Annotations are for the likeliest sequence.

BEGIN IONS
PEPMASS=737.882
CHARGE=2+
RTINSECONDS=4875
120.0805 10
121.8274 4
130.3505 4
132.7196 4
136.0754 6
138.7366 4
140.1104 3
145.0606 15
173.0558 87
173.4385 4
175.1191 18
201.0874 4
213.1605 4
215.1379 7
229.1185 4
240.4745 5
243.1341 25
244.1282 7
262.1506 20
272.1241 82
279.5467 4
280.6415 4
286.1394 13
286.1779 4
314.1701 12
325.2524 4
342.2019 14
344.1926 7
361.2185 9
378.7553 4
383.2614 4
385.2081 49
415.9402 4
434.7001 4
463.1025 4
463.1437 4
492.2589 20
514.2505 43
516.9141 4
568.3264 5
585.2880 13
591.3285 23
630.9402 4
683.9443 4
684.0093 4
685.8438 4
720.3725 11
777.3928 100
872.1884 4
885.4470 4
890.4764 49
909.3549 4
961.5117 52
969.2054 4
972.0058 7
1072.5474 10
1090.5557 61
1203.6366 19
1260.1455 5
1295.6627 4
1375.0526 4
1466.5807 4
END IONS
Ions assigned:
777.3928: y7
173.0558: b1
272.1241: b2
1090.5557: y10
961.5117: y9
385.2081: b3
890.4764: y8
514.2505: b4
243.1341: int. LE
591.3285: y5
492.2589: y4
262.1506: y2
1203.6366: y11
175.1191: y1
145.0606: a1
342.2019: int. VLE
585.2880: b5
286.1394: int. GEV
314.1701: int. LEA
720.3725: y6
1072.5474: y10-H2O
361.2185: y3
244.1282: a2
215.1379: int. LE-CO
344.1926: y3-NH3
201.0874: int. EA
213.1605: int. VL
229.1185: int. EV
Rank 1: [Carbamyl]-EVLEALGEVMVSR
Chance of being right: 0.99
Other possibilities: -
Modified residues: carbamylation on the N-terminus; Molecular formula: C62H107N17O22S; Monoisotopic mass: 1473.7497 Da; Matched intensity: 84%; Bonds covered: 12 of 12; Protein's organism: Homo sapiens; Precursor neutral mass: 1473.749 Da; Residues the ladder does not order: none

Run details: Origin (species): Homo sapiens. Experimental condition: clinical group: histologically normal; time: adult; material: CD4+ T cells; extract: basic reversed-phase peptide fractionation; method: basic reversed-phase fractionation, LTQ Orbitrap Elite; fraction: 21. Proteins were cut into peptides with trypsin. For these spectra the fragmentation method was HCD.